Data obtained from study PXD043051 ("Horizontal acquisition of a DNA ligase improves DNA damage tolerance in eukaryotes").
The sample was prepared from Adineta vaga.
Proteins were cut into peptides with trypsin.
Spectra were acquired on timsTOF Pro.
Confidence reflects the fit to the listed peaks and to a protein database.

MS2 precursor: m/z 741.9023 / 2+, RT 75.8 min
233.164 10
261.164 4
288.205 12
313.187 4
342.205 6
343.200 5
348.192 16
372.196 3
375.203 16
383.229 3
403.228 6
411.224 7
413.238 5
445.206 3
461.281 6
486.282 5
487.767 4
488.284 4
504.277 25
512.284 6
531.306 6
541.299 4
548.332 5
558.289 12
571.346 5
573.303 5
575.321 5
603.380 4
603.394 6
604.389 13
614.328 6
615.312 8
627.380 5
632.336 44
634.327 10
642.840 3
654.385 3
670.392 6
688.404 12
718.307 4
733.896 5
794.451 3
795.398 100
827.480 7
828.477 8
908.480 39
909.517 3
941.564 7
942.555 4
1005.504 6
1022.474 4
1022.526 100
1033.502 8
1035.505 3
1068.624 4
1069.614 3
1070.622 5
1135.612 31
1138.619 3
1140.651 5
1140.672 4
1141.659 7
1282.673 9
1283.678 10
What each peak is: 288.205 (y2 +LR); 403.228 (y3 +D); 504.277 (y4 +T); 632.336 (y5 +Q); 795.398 (y6 +Y); 908.480 (y7 +L); 1022.526 (y8 +N); 1135.612 (y9 +I); 1282.673 (y10 +F); 348.192 (b3 +SLF); 461.281 (b4 +I); 575.321 (b5 +N); 688.404 (b6 +L); 614.328 (y5-H2O); 615.312 (y5-NH3); 1005.504 (y8-NH3); 558.289 (b5-NH3); 670.392 (b6-H2O); 375.203 (internal FIN); 488.284 (internal LFIN); 1283.678 (y10 iso1)
Hits: {"SLFINLYQTDLR": "99%"}
Molecular formula: C68H107N17O20
Error: +1.5 ppm
Share of listed intensity explained: 68%
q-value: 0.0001
Order taken from the database: S1-L2, L11-R12
Another precursor seems to contribute: DILAQISHPFIVK/2 at m/z 740.93, with 342.205 (b3); 413.238 (b4); 541.299 (b5); 654.385 (b6); 827.480 (y7); 1068.624 (y9)